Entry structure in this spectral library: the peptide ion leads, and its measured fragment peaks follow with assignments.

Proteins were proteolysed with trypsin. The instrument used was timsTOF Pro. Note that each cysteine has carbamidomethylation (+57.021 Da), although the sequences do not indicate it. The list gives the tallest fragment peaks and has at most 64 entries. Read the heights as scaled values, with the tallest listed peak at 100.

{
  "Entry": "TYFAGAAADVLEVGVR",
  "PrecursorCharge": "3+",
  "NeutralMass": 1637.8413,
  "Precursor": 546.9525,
  "msms": {"237.124": [14.8, "a2"], "276.133": [9.9, "internal-FAG"], "282.799": 7.6, "287.144": 8.9, "314.173": 5.6, "319.190": 7.2, "330.188": 4.9, "331.171": 8.1, "331.208": [10.5, "y3"], "367.164": 10.9, "371.792": 5.1, "372.792": 16.3, "382.177": [10.1, "internal-YFA"], "403.196": 8.9, "404.105": 4.5, "412.179": [4.3, "b3"], "413.248": [9.6, "y4-NH3"], "430.204": 13.4, "430.276": [43.2, "y4"], "430.311": 5.1, "442.260": 9.9, "446.793": 8.1, "457.230": [11.6, "internal-DVLE"], "471.292": 6.0, "475.197": 6.5, "478.245": 4.0, "486.218": 8.7, "494.243": 9.8, "515.230": 7.8, "518.247": 7.8, "523.237": 13.7, "533.247": 11.9, "535.251": 8.5, "538.227": 11.9, "543.285": 4.3, "559.315": [68.6, "y5"], "559.330": 12.1, "565.271": 7.2, "569.265": 7.0, "583.292": 7.2, "594.276": 22.8, "604.273": 11.0, "610.326": 6.3, "611.281": [7.2, "b6"], "612.276": 17.4, "620.290": 8.3, "621.237": 8.3, "664.367": 11.9, "665.326": 5.4, "665.376": 12.7, "672.404": [100.0, "y6"], "672.426": 10.9, "695.320": 8.0, "720.349": 9.2, "753.462": [6.7, "y7-H2O"], "771.475": [24.6, "y7"], "808.366": 8.5, "868.381": [9.2, "b9"], "871.471": 9.9, "886.499": [7.2, "y8"], "893.142": 8.0, "957.526": [8.0, "y9"], "957.551": 4.9, "1028.570": [38.5, "y10"]}
}
Probability: 99%

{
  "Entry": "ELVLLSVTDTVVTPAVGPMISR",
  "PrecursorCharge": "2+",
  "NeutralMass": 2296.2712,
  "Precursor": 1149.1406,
  "msms": {"342.201": [7.9, "b3"], "427.292": [2.1, "a4"], "437.273": [2.8, "b4-H2O"], "439.329": [2.8, "internal-LVLL"], "455.286": [15.7, "b4"], "469.300": 7.3, "510.290": 11.8, "540.374": [6.0, "a5"], "542.319": 3.7, "568.369": [28.8, "b5"], "603.323": [10.4, "y5"], "619.378": 4.0, "623.375": 22.3, "637.390": [15.9, "b6-H2O"], "641.398": 7.8, "655.402": [13.5, "b6"], "660.347": [57.0, "y6"], "684.408": 6.3, "719.453": 2.2, "736.459": [33.8, "b7-H2O"], "738.418": 3.0, "741.426": 3.3, "754.470": [12.9, "b7"], "755.449": 7.8, "759.416": [9.2, "y7"], "811.450": 2.3, "826.531": 3.4, "830.448": [7.7, "y8"], "837.499": [13.1, "b8-H2O"], "854.512": 41.6, "901.434": 12.7, "927.505": [89.1, "y9"], "952.533": [4.9, "b9-H2O"], "970.544": [11.6, "b9"], "984.530": 3.1, "1028.553": [75.7, "y10"], "1053.576": [13.7, "b10-H2O"], "1064.500": 3.8, "1071.591": [24.8, "b10"], "1127.619": [72.9, "y11"], "1134.641": 9.1, "1141.050": 4.1, "1152.644": [31.9, "b11-H2O"], "1170.663": [14.6, "b11"], "1226.690": [11.6, "y12"], "1251.714": [4.0, "b12-H2O"], "1269.730": [16.0, "b12"], "1352.763": [4.1, "b13-H2O"], "1370.773": [12.9, "b13"], "1396.726": 4.6, "1442.774": [6.1, "y14"], "1444.743": 12.5, "1543.818": [14.7, "y15"], "1637.951": 3.6, "1843.004": [5.3, "y18"], "1956.067": [6.8, "y19"], "2084.153": 2.5, "2128.135": 18.5, "2278.252": 33.4, "2295.339": 2.5, "2297.096": 15.9, "2297.258": 100.0, "2298.686": 4.1, "2477.561": 2.7}
}
Probability: 99%

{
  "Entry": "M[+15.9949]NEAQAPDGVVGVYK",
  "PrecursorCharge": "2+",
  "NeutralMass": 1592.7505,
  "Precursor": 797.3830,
  "msms": {"235.108": 3.7, "262.084": [10.2, "b2"], "310.174": [7.3, "y2"], "361.151": 5.9, "374.103": [3.8, "b3-NH3"], "391.128": [29.3, "b3"], "409.245": [3.8, "y3"], "417.144": 7.8, "426.158": 5.2, "443.194": 3.1, "462.167": [20.8, "b4"], "462.259": 3.8, "466.265": [22.1, "y4"], "469.239": 3.2, "479.189": 6.6, "525.273": 3.1, "550.224": 5.7, "562.225": [3.3, "a5"], "565.332": [22.2, "y5"], "573.197": [11.6, "b5-NH3"], "575.321": 3.5, "580.235": 5.6, "590.220": [26.6, "b5"], "597.262": [5.7, "b6-CH4SO"], "616.233": 4.2, "624.333": 3.9, "626.213": 7.0, "643.238": 4.8, "643.255": [4.3, "b6-H2O"], "644.229": [8.1, "b6-NH3"], "661.259": [38.8, "b6"], "672.298": 7.8, "677.290": 3.1, "701.255": 3.8, "721.423": [15.4, "y7"], "734.324": 4.1, "739.360": 10.5, "757.366": 3.1, "765.883": 3.1, "779.868": 4.7, "787.397": 3.2, "788.369": [19.4, "precursor-H2O 2+"], "789.846": 12.3, "902.421": 10.3, "933.504": [100.0, "y9"], "933.546": 5.9, "989.454": 3.3, "1004.541": [61.7, "y10"], "1046.476": 5.9, "1103.499": 11.2, "1115.581": [7.1, "y11-NH3"], "1128.511": [3.9, "b11"], "1132.600": [26.7, "y11"], "1160.521": 17.0, "1203.641": [26.8, "y12"], "1205.621": 4.2, "1217.560": 4.8, "1274.563": 14.1, "1349.707": 4.4, "1361.597": 27.7, "1576.738": 33.3, "1593.768": 85.8, "1595.693": 34.8, "2514.671": 6.1}
}
Probability: 99%

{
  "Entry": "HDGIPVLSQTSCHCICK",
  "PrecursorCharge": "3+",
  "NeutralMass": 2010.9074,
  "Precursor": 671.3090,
  "msms": {"253.094": [39.0, "b2"], "266.157": 19.1, "307.143": [17.7, "y2"], "310.113": [39.4, "b3"], "317.142": [46.2, "internal-SQT"], "317.150": 23.1, "323.240": 17.3, "329.219": 19.5, "359.662": 20.9, "363.188": 22.0, "396.201": 20.6, "406.169": 17.7, "409.187": 21.3, "413.091": 24.5, "414.273": 17.3, "423.164": 17.3, "423.198": [92.8, "b4"], "425.199": 27.4, "448.271": 20.9, "459.243": 17.3, "470.229": 23.1, "530.741": 18.1, "550.261": 20.6, "554.254": 17.3, "558.229": 26.7, "567.236": 17.3, "569.224": 19.5, "580.224": 18.8, "580.252": [19.5, "y4"], "597.729": 29.2, "605.842": 24.2, "606.271": 24.5, "607.284": 33.2, "610.295": 17.3, "613.795": 23.5, "617.247": 26.3, "619.319": [100.0, "b6"], "626.324": 17.3, "629.295": 28.5, "639.813": 23.8, "657.338": 20.2, "658.329": 19.1, "661.330": 17.7, "665.634": [37.5, "precursor-NH3 3+"], "665.979": 43.3, "681.316": 18.1, "702.231": 18.4, "712.229": 17.3, "717.306": [22.7, "y5"], "722.804": 20.9, "732.406": [47.7, "b7"], "741.381": 18.1, "765.343": 25.6, "786.354": [20.9, "y13-H2O 2+"], "795.360": [36.1, "y13 2+"], "796.364": 67.5, "814.346": 17.7, "822.379": 17.7, "853.425": 18.8, "921.909": 30.7, "1037.396": 20.2, "1262.515": [18.4, "y10-H2O"], "1340.650": 87.4, "1341.649": 88.1}
}
Probability: 99%